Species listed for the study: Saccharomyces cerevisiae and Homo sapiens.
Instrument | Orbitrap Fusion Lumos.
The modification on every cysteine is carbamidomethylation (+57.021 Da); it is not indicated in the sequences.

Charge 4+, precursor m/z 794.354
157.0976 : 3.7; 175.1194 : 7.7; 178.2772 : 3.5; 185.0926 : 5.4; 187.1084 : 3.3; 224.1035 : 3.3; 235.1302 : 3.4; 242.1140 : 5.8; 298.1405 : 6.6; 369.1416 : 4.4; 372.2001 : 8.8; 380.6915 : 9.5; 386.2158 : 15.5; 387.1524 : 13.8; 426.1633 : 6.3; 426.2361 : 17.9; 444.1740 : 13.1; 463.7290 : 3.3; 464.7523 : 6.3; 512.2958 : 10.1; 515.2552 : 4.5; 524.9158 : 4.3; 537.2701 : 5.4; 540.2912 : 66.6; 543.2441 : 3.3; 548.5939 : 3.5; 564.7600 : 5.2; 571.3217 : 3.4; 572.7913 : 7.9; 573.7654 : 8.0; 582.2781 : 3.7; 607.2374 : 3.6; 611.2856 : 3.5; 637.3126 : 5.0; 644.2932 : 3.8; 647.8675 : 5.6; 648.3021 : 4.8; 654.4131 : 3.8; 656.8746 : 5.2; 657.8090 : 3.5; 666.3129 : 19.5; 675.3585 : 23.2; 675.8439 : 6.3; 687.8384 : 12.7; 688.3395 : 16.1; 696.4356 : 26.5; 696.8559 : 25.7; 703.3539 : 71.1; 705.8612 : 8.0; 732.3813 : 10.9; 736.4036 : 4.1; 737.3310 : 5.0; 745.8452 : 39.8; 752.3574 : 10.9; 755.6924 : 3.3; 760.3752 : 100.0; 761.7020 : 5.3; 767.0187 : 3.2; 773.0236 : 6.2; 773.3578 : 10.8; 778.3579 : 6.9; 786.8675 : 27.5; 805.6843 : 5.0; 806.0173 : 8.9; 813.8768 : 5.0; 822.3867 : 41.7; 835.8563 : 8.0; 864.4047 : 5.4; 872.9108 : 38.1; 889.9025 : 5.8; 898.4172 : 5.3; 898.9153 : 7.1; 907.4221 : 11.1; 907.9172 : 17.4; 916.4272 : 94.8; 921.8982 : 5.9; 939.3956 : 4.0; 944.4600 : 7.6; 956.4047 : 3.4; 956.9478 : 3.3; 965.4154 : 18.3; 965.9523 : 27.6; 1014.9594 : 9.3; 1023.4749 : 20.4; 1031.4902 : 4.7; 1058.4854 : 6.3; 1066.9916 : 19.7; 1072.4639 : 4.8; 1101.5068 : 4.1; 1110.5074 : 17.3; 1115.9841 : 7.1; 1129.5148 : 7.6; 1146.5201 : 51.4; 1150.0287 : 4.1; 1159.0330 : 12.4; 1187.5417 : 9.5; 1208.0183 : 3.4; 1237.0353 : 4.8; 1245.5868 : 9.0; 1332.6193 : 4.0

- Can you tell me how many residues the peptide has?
  Its length is 29 residues.

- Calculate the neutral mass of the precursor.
  3173.387 Da, calculated as (m/z − 1.00728) × 4.

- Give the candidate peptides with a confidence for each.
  {"RTGGPAYGPSSDVSTAS(+79.97)ETESEKREEPNR": "98%"}

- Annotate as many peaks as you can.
  157.0976 internal PS-CO | 175.1194 y1 | 185.0926 internal PS | 187.1084 internal VS | 224.1035 internal GPS-H2O | 235.1302 b5++ | 242.1140 internal GPS | 372.2001 b4 | 380.6915 b8++ | 386.2158 y3 | 387.1524 internal PSSD | 463.7290 b10-H2O++ | 464.7523 y7++ | 512.2958 a6 | 515.2552 y4 | 540.2912 b6 | 564.7600 b12-H2O++ | 572.7913 y9++ | 573.7654 b12++ | 637.3126 y10++ | 657.8090 b14-H2O++ | 675.3585 a7 | 687.8384 y11++ | 688.3395 y11++ iso1 | 703.3539 b7 | 732.3813 a8 | 752.3574 y12++ | 760.3752 b8 | 786.8675 y13-H3PO4++ | 805.6843 y21+++ | 806.0173 y21+++ iso1 | 822.3867 y14-H3PO4++ | 835.8563 y13++ | 872.9108 y15-H3PO4++ | 916.4272 y16-H3PO4++ | 921.8982 y15++ | 944.4600 b10 | 956.4047 y16-H2O++ | 965.4154 y16++ | 965.9523 y17-H3PO4++ | 1023.4749 y18-H3PO4++ | 1031.4902 b11 | 1066.9916 y19-H3PO4++ | 1072.4639 y18++ | 1110.5074 y20-H3PO4++ | 1115.9841 y19++ | 1146.5201 b12 | 1159.0330 y21-H3PO4++ | 1187.5417 y22-H3PO4++ | 1208.0183 y21++ | 1245.5868 b13 | 1332.6193 b14

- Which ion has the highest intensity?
  For m/z 760.3752, the assignment is b8: the first 8 residues (RTGGPAYG), charge 1+.

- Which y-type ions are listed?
  y1, y3, y4, y7, y9, y10, y11, y12, y13, y15, y16, y18, y19 and y21.

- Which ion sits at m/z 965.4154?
  The signal at m/z 965.4154 corresponds to y16++, namely the last 16 residues (STASETESEKREEPNR), charge 2+.